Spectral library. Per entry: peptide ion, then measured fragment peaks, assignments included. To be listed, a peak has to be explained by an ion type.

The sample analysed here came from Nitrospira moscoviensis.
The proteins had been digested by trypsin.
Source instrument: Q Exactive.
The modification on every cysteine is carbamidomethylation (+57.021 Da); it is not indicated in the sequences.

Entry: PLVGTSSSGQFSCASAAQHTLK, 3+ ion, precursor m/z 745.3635
183.148 | 10000 a2
211.143 | 8662 b2
855.463 | 4658 y8
1173.559 | 3396 y11
926.501 | 3149 y9
914.458 | 3035 b10
498.301 | 2695 y4
697.395 | 2537 y6
1086.529 | 2402 y10
768.432 | 1970 y7
1320.632 | 1755 y12
361.242 | 1689 y3
310.210 | 1383 b3
480.291 | 1148 y4-H2O
896.443 | 997 b10-H2O
626.358 | 931 y5
186.086 | 915 internal GQ
609.334 | 786 y5-NH3
468.280 | 786 b5
260.195 | 760 y2
239.112 | 668 internal HT
729.378 | 632 b8
450.267 | 607 b5-H2O
248.069 | 600 internal SC
273.118 | 597 internal SGQ
555.311 | 584 b6
1155.544 | 584 y11-H2O
624.333 | 566 b7-H2O
367.232 | 550 b4
428.236 | 540 y8++
642.344 | 539 b7
908.489 | 493 y9-H2O
837.455 | 487 y8-H2O
1061.514 | 486 b11
1505.706 | 461 y14
159.075 | 424 internal GT
537.302 | 423 b6-H2O
438.206 | 408 internal AQHT
1302.608 | 408 y12-H2O
608.347 | 404 y5-H2O
352.196 | 386 internal HTL
Estimated probability: 0.99